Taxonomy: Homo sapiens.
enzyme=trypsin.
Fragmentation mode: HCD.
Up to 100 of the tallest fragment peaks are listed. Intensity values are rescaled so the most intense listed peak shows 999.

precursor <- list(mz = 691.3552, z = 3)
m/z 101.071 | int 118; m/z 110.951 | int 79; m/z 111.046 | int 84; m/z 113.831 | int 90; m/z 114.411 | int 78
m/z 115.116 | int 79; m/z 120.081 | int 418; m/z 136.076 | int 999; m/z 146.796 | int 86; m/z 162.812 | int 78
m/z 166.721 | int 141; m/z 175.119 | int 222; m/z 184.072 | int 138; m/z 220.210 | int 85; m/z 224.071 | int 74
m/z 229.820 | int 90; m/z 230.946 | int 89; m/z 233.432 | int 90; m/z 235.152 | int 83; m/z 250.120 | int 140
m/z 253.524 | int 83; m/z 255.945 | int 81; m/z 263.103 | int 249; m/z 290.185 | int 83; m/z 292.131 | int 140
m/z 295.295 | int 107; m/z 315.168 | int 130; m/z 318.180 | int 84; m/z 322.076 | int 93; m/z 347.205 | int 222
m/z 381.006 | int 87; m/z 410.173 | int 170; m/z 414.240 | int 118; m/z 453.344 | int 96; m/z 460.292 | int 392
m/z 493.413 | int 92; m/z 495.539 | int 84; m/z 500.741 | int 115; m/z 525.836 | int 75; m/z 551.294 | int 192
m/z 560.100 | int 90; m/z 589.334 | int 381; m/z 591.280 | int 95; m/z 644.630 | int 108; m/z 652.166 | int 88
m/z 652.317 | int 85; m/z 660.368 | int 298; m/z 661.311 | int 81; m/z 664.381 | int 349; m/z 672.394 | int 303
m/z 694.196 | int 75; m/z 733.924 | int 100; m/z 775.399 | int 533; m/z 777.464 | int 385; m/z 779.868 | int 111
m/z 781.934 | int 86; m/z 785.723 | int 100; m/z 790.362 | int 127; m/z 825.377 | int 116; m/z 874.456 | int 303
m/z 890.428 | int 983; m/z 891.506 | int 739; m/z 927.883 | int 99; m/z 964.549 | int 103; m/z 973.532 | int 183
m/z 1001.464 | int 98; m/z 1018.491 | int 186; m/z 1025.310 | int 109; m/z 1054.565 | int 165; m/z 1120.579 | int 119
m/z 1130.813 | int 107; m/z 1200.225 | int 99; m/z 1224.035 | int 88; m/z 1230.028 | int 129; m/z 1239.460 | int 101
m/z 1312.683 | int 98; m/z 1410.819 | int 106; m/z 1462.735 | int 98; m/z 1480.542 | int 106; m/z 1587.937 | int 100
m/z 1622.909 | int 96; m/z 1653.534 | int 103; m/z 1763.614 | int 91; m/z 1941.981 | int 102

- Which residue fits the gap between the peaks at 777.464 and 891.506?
  gap=114.042; residue=asparagine (N); residue mass=114.043

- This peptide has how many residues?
  18 residues long.

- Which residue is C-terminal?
  That is arginine (R).

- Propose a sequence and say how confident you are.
  [+43.0058]-SAIVHLINYQDDAELATR, 99%

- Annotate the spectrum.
  * 101.071 = immonium Q
* 136.076 = immonium Y
* 175.119 = y1
* 184.072 = b2-H2O
* 292.131 = int YQ
* 315.168 = b3
* 347.205 = y3
* 414.240 = b4
* 460.292 = y4
* 500.741 = y9-H2O²⁺
* 551.294 = b5
* 589.334 = y5
* 591.280 = y10²⁺
* 660.368 = y6
* 664.381 = b6
* 775.399 = y7
* 777.464 = b7
* 890.428 = y8
* 891.506 = b8
* 1001.464 = y9-NH3
* 1018.491 = y9
* 1054.565 = b9
* 1941.981 = y17

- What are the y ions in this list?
  y1, y3, y4, y5, y6, y7, y8, y9, y10 and y17.

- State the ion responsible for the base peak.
  m/z 136.076 = immonium Y; the immonium ion of tyrosine.

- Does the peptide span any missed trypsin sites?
  Zero.

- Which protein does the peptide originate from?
  Junction plakoglobin (JUP, P14923), residues 125 to 142.